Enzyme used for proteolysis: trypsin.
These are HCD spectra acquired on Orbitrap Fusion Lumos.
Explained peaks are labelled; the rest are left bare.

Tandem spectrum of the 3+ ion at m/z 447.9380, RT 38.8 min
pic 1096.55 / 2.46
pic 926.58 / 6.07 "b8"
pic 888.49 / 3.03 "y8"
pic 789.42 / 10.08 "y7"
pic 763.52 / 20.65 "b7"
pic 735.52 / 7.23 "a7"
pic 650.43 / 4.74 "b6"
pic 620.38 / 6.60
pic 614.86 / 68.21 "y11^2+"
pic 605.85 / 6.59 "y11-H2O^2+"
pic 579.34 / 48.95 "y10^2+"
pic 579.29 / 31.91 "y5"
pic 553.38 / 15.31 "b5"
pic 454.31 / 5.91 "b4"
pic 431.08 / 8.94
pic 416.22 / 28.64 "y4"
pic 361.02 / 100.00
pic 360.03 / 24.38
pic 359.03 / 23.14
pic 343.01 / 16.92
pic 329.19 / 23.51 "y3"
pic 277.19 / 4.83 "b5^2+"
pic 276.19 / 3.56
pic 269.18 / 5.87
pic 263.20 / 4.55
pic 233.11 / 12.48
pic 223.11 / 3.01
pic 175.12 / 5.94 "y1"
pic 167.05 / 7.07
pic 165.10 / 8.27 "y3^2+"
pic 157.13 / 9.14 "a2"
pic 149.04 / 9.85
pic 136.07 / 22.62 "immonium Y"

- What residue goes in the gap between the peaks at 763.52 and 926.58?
  The spacing of 163.06 matches tyrosine (Y), whose residue mass is 163.06.

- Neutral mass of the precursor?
  A neutral mass of 1340.792 Da follows from (m/z − 1.00728) × 3.

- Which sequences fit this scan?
  IALRVPLYSPGR (99%)